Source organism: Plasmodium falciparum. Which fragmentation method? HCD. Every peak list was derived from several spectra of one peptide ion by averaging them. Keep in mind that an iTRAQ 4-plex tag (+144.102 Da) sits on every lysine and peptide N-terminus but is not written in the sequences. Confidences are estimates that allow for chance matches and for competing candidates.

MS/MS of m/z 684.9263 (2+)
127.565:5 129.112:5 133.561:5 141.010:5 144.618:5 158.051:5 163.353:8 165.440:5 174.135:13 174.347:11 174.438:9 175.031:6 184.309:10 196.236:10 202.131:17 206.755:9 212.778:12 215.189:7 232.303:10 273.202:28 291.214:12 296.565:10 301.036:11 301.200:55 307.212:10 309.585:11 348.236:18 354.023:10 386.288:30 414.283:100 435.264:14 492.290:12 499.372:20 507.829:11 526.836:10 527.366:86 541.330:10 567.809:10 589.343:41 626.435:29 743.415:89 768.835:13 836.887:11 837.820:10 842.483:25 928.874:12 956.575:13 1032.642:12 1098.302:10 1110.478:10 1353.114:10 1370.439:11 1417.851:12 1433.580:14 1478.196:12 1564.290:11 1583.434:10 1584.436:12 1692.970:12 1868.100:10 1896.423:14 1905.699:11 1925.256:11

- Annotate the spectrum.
  174.135 a1, 202.131 b1, 273.202 a2, 291.214 y1, 301.200 b2, 348.236 y2, 386.288 a3, 414.283 b3, 435.264 y3, 492.290 y4, 499.372 a4, 527.366 b4, 589.343 y5, 626.435 b5, 743.415 y7, 842.483 y8

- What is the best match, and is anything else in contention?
  * GVLLVGPPGSGK (99%)

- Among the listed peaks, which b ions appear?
  b1, b2, b3, b4 and b5.